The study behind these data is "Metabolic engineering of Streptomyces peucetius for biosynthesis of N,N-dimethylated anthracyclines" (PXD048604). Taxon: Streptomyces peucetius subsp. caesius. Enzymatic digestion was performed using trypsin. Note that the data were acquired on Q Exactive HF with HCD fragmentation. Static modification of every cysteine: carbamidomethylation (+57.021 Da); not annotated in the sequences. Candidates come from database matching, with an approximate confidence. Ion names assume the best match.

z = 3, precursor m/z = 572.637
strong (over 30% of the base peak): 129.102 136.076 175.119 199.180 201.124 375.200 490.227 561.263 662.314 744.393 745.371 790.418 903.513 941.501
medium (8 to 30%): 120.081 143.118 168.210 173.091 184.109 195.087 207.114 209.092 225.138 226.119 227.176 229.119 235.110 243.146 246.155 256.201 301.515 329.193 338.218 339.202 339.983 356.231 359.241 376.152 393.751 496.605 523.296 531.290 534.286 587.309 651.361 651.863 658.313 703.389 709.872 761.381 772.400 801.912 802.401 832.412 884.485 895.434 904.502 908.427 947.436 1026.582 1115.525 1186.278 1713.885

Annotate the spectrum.
  175.119 y1
  199.180 a2
  227.176 b2
  375.200 y3
  490.227 y4
  561.263 y5
  662.314 y6
  745.371 y14^2+
  801.912 y15^2+
  832.412 y8
  884.485 b8
  941.501 b9
  947.436 y9

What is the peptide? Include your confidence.
LLADRTVDGITADAER
Confidence: very strong

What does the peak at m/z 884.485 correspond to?
You are looking at b8 at m/z 884.485, which corresponds to the first 8 residues (LLADRTVD), charge 1+.

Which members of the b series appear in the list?
b2, b8 and b9.